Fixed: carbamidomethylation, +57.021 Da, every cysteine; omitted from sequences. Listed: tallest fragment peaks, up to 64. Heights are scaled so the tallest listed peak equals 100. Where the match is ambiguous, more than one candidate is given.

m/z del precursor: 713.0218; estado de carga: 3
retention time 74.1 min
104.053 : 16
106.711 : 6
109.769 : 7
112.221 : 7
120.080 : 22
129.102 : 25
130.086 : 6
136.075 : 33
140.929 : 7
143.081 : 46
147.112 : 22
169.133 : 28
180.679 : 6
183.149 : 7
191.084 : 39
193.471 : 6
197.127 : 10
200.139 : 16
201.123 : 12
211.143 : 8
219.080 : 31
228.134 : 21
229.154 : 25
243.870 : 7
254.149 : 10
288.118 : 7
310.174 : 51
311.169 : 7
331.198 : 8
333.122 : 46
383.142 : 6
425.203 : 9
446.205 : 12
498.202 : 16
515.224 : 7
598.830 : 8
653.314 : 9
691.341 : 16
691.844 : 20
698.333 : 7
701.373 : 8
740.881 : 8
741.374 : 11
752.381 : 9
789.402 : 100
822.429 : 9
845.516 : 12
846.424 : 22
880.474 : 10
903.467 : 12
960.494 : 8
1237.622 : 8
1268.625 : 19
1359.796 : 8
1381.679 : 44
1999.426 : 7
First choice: SMNLNPVGSDLEKVVEDYK
Confidence in the match: very high
Modified residues: none
Chemical formula: C92H149N23O33S
Theoretical neutral mass: 2136.0409 Da
Error: +1.3 ppm
Matched intensity: 66%
Cleavages seen: 13 of 18
From protein: Myosin-2 essential light chain-like (LOC116306524, A0A6P8J4P7)
Residues: 38-56
Measured neutral mass: 2136.044 Da
Stretches of unproven order: S1-M2, G8-S9, D10-E12, V15-E16
Interpreted peaks:
104.053 : 16 M immonium
106.711 : 6 none
109.769 : 7 none
112.221 : 7 none
120.080 : 22 none
129.102 : 25 y(1)-18
130.086 : 6 y(1)-17
136.075 : 33 Y immonium
140.929 : 7 none
143.081 : 46 none
147.112 : 22 y(1)
169.133 : 28 int PV-28
180.679 : 6 none
183.149 : 7 none
191.084 : 39 a(2)
193.471 : 6 none
197.127 : 10 int PV
200.139 : 16 int NL-28
201.123 : 12 none
211.143 : 8 none
219.080 : 31 b(2)
228.134 : 21 int NL
229.154 : 25 none
243.870 : 7 none
254.149 : 10 int PVG
288.118 : 7 none
310.174 : 51 y(2)
311.169 : 7 int NPV
331.198 : 8 none
333.122 : 46 b(3)
383.142 : 6 none
425.203 : 9 y(3)
446.205 : 12 b(4)
498.202 : 16 none
515.224 : 7 none
598.830 : 8 none
653.314 : 9 y(5)
691.341 : 16 y(12)^2
691.844 : 20 y(12)^2 M+1
698.333 : 7 none
701.373 : 8 none
740.881 : 8 y(13)^2
741.374 : 11 none
752.381 : 9 y(6)
789.402 : 100 y(14)^2
822.429 : 9 none
845.516 : 12 none
846.424 : 22 y(15)^2
880.474 : 10 y(7)
903.467 : 12 none
960.494 : 8 none
1237.622 : 8 y(10)
1268.625 : 19 none
1359.796 : 8 none
1381.679 : 44 y(12)
1999.426 : 7 none

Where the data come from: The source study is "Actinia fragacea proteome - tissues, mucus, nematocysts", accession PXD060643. The sample comes from Actinia fragacea. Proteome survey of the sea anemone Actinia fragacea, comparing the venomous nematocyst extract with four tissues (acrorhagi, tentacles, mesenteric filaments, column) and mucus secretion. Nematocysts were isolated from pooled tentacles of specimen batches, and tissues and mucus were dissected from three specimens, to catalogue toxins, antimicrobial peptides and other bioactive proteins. Sample details: material: nematocysts; extract: SDT buffer protein extract, trypsin digest. Protein digestion was performed with trypsin. Data acquired on Q Exactive HF.